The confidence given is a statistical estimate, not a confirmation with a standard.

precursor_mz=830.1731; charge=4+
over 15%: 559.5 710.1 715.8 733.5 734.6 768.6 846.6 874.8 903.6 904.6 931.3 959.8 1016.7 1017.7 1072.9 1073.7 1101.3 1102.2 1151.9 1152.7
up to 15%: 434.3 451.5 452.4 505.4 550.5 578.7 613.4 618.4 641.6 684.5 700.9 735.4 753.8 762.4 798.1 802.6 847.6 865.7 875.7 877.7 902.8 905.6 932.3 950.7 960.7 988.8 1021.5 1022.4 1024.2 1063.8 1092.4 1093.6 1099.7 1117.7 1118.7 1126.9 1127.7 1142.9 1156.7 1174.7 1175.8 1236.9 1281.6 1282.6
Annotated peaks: 613.4 [y5] | 684.5 [y6] | 1281.6 [y11] | 641.6 [y11^2] | 753.8 [y13^2] | 874.8 [y15^2] | 931.3 [y16^2] | 959.8 [y17^2] | 1024.2 [y18^2] | 1072.9 [y19^2] | 715.8 [y19^3] | 1101.3 [y20^2] | 1151.9 [y21^2] | 1236.9 [y23^2] | 434.3 [b1] | 505.4 [b2] | 618.4 [b3] | 733.5 [b4] | 846.6 [b5] | 903.6 [b6] | 452.4 [b6^2] | 1016.7 [b7] | 1117.7 [b8] | 559.5 [b8^2] | 1174.7 [b9] | 1099.7 [b8-H2O] | 1156.7 [b9-H2O] | 847.6 [b5+i] | 904.6 [b6+i] | 1017.7 [b7+i] | 1118.7 [b8+i] | 1175.8 [b9+i] | 1282.6 [y11+i]
Match: (+304.21)-EALDLGITGPEGIEISHPEELEAEATHR
Match probability: 99%
Also possible: none
Monoisotopic mass: 3316.6730 Da
Precursor error: -2.9 ppm
Explained intensity: 69%
Bonds covered: 17 of 27
Protein match: Dihydropyrimidinase-related protein 5 (Dpysl5, Q9JHU0)
Location: 204-231
Measured neutral mass: 3316.663 Da
Order not fixed by the main ion series: E14-I15, S16-H17, P18-E22, E24-R28

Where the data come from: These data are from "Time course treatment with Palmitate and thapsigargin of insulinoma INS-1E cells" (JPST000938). Organism: Rattus rattus. Protease used: trypsin. The instrument in this experiment was LTQ Orbitrap Velos; ions were fragmented by CID. Fragment tolerance: 0.5 m/z.